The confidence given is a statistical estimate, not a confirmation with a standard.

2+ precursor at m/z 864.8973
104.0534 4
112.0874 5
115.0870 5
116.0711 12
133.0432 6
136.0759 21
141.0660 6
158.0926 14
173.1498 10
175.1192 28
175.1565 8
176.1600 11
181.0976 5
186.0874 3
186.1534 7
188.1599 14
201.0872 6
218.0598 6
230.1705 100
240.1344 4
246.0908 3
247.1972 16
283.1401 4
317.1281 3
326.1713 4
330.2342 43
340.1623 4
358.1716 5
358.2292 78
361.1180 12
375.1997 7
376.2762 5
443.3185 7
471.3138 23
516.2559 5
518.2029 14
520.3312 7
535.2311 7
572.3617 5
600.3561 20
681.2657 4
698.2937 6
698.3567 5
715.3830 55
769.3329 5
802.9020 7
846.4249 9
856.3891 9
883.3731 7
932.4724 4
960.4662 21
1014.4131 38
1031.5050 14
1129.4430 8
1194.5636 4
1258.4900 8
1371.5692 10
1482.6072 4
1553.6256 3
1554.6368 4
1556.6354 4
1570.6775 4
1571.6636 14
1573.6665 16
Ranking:
- [TMT6plex]-QLEDMNAYC[Carbamidomethyl]GE[Methyl]R (confidence 0.90)
Mods: a TMT 6/10/11-plex tag on the N-terminus, carbamidomethylation on C9 and methylation on E11 | Error: -0.5 ppm | Matched intensity: 77% | Bonds covered: 10 of 11 | Protein match: Myosin-binding protein C, slow-type (Mybpc1, A0A571BEN1) | Location: 334-345 | Species: Mus musculus | Order not fixed by the main ion series: G10-E11
Peaks accounted for: {"Imm-M": 104.0534, "Imm-R-NH3": 112.0874, "Imm-C(cam)": 133.0432, "Imm-Y": 136.0759, "y1-NH3": 158.0926, "y1": 175.1192, "int NA": 186.0874, "int GE[Methyl]": 201.0872, "int C[Carbamidomethyl]G": 218.0598, "tag ion": 230.1705, "int MN": 246.0908, "int MNA": 317.1281, "a1": 330.2342, "y3-NH3": 358.1716, "b1": 358.2292, "int DMN": 361.1180, "y3": 375.1997, "a2": 443.3185, "b2": 471.3138, "y4-NH3": 518.2029, "y4": 535.2311, "a3": 572.3617, "b3": 600.3561, "y5-NH3": 681.2657, "y5": 698.2937, "b4-NH3": 698.3567, "b4": 715.3830, "y6": 769.3329, "b5": 846.4249, "parent-NH3²⁺": 856.3891, "y7": 883.3731, "a6": 932.4724, "b6": 960.4662, "y8": 1014.4131, "b7": 1031.5050, "y9": 1129.4430, "b8": 1194.5636, "y10": 1258.4900, "y11": 1371.5692}

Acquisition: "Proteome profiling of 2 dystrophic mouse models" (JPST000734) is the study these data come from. The sample was obtained from Mus musculus. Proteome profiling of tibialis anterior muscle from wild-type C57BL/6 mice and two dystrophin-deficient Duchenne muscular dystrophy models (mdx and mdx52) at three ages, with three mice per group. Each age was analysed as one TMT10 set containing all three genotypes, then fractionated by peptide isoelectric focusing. Conditions of this sample: strain: C57BL/6 background; material: tibialis anterior muscle; health: mixed: healthy and Duchenne muscular dystrophy models; time: 16 weeks of age; multiplexed genotypes: wild type, mdx, mdx52 (3 mice each); fraction: IEF fraction 34. Enzyme used for proteolysis: trypsin. Precursors were fragmented using HCD; instrument: Q Exactive.